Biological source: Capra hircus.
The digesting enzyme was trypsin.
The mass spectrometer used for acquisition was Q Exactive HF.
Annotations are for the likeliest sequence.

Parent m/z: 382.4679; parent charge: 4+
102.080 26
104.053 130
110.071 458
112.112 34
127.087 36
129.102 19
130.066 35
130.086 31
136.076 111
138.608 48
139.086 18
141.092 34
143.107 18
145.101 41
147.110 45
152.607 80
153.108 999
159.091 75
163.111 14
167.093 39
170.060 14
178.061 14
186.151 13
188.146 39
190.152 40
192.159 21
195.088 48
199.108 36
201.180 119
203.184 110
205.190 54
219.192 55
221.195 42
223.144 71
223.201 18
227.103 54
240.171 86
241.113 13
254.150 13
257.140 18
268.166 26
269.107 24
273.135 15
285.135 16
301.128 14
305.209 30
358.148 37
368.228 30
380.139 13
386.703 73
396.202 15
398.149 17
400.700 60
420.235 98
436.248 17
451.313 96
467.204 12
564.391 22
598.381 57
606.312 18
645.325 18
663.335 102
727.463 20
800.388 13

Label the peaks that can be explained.
- y1, 451.31
- y2, 564.39
- y3, 727.46
- b1, 420.24
- b2, 606.31
- b3, 663.34
- b4, 800.39
- b4++, 400.70
- b3-H2O, 645.33
- internal GHY, 358.15
- immonium H, 110.07
- immonium Y, 136.08
- immonium W, 159.09
- tag ion, 305.21

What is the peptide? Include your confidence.
(itraq8)-DWGHYLK(itraq8) (strong)

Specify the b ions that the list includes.
b1, b2, b3 and b4.

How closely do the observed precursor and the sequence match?
We calculate m/z 382.4698, so the error is -5.1 ppm.

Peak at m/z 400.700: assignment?
m/z 400.700 corresponds to b4++, i.e. the first 4 residues (DWGH), charge 2+.

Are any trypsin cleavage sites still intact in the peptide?
None.